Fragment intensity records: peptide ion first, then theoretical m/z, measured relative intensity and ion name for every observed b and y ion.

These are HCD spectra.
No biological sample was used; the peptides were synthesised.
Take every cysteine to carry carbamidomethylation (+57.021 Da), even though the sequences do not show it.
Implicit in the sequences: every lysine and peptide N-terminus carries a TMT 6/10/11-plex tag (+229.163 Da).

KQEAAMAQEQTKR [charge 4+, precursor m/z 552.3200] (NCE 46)
175.119 420 y1
266.692 40 y2^2
294.218 140 b1^2
317.216 30 y3^2
358.247 130 b2^2
381.245 240 y4^2
422.768 480 b3^2
445.766 20 y5^2
458.287 519 b4^2
493.805 999 b5^2
509.796 20 y6^2
532.377 20 y2
545.314 200 y7^2
559.326 529 b6^2
587.428 30 b1
594.844 260 b7^2
610.835 60 y8^2
633.424 20 y3
646.353 70 y9^2
658.873 120 b8^2
678.054 100 b12^3
681.872 110 y10^2
723.395 60 b9^2
746.393 30 y11^2
761.483 50 y4
787.424 20 b10^2
810.422 70 y12^2
844.529 20 b3
890.526 30 y5
986.604 40 b5
1018.584 30 y6
1089.621 60 y7
1117.644 20 b6
1188.681 20 b7
1220.662 20 y8
1291.699 30 y9
1362.736 20 y10

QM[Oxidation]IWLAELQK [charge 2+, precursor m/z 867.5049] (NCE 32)
358.229 859 b1
376.276 759 y1
504.334 480 y2
505.264 410 b2
617.418 639 y3
618.348 360 b3
746.461 480 y4
804.428 300 b4
817.498 979 y5
917.512 280 b5
930.582 679 y6
988.549 170 b6
1116.661 999 y7
1229.745 300 y8
1358.734 130 b9
1376.781 170 y9

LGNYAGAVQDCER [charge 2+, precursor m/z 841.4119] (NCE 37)
175.119 519 y1
304.162 90 y2
343.254 340 b1
400.276 160 b2
464.192 999 y3
514.319 390 b3
579.219 100 y4
677.382 300 b4
707.278 70 y5
748.419 190 b5
805.441 370 b6
806.346 50 y6
876.478 539 b7
934.405 220 y8
975.546 200 b8
1005.442 240 y9
1103.605 80 b9
1168.505 150 y10
1218.632 190 b10
1282.548 70 y11
1339.570 370 y12
1507.705 100 b12

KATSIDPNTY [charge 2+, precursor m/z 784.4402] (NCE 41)
182.081 70 y1
283.129 50 y2
480.318 80 b5^2
494.225 30 y4
537.832 999 b6^2
586.358 40 b7^2
587.428 250 b1
643.379 40 b8^2
658.465 100 b2
759.513 120 b3
846.545 200 b4
959.629 60 b5
1074.656 280 b6

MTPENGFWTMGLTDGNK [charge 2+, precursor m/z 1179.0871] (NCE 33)
361.211 420 b1
376.276 180 y1
462.258 689 b2
490.319 70 y2
547.340 999 y3
662.367 180 y4
688.354 160 b4
763.415 200 y5
802.397 140 b5
859.418 110 b6
876.499 70 y6
933.520 350 y7
948.462 60 y15^2
998.985 30 y16^2
1006.487 200 b7
1064.561 190 y8
1165.608 280 y9
1192.566 110 b8
1293.614 90 b9
1351.688 170 y10
1424.654 70 b10
1481.675 40 b11
1555.778 40 y12
1810.834 60 b14
1895.916 60 y15

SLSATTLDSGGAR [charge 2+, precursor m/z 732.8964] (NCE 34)
175.119 190 y1
246.156 20 y2
303.178 10 y3
317.202 280 b1
360.199 40 y4
430.286 170 b2
447.231 999 y5
517.318 130 b3
562.258 40 y6
588.355 90 b4
675.342 20 y7
689.403 80 b5
776.390 30 y8
790.451 70 b6
877.437 40 y9
903.535 30 b7
948.474 40 y10
1018.562 170 b8
1035.506 70 y11
1105.594 10 b9
1148.591 40 y12
1219.637 10 b11
1290.674 20 b12

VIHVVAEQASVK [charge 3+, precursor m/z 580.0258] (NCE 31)
290.194 150 b3^2
339.729 170 b4^2
376.276 120 y1
389.263 100 b5^2
424.781 100 b6^2
442.323 30 b2
475.344 50 y2
489.303 110 b7^2
553.332 110 b8^2
562.376 180 y3
579.382 170 b3
580.348 999 y9^2
588.851 60 b9^2
633.413 120 y4
678.450 40 b4
761.472 40 y5
777.518 30 b5
848.556 10 b6
890.514 30 y6
961.552 30 y7
977.598 10 b7

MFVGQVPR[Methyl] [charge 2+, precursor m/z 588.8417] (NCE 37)
189.135 330 y1
286.187 320 y2
361.211 649 b1
385.256 70 y3
508.279 509 b2
513.314 40 y4
570.336 330 y5
607.348 420 b3
664.369 330 b4
669.404 230 y6
792.428 999 b5
816.473 370 y7
891.496 430 b6
988.549 20 b7

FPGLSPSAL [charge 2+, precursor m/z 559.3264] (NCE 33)
132.102 110 y1
203.139 140 y2
290.171 20 y3
377.239 230 b1
387.224 290 y4
474.256 20 y5
531.313 120 b3
644.397 430 b4
731.429 999 b5
741.414 20 y8
915.514 100 b7
986.551 60 b8

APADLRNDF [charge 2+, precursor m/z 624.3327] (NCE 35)
281.113 10 y2
301.207 470 b1
398.260 10 b2
427.258 110 b6^2
469.297 50 b3
484.280 30 b7^2
541.793 280 b8^2
584.324 999 b4
664.341 859 y5
697.408 70 b5
779.368 20 y6
850.405 10 y7
947.458 220 y8

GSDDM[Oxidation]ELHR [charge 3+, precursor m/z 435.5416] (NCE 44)
156.593 130 y2^2
175.119 809 y1
213.135 20 y3^2
287.192 140 b1
312.178 519 y2
374.224 200 b2
408.687 20 y6^2
425.262 340 y3
489.251 749 b3
554.305 140 y4
604.278 999 b4
751.313 20 b5
816.367 40 y6
880.356 10 b6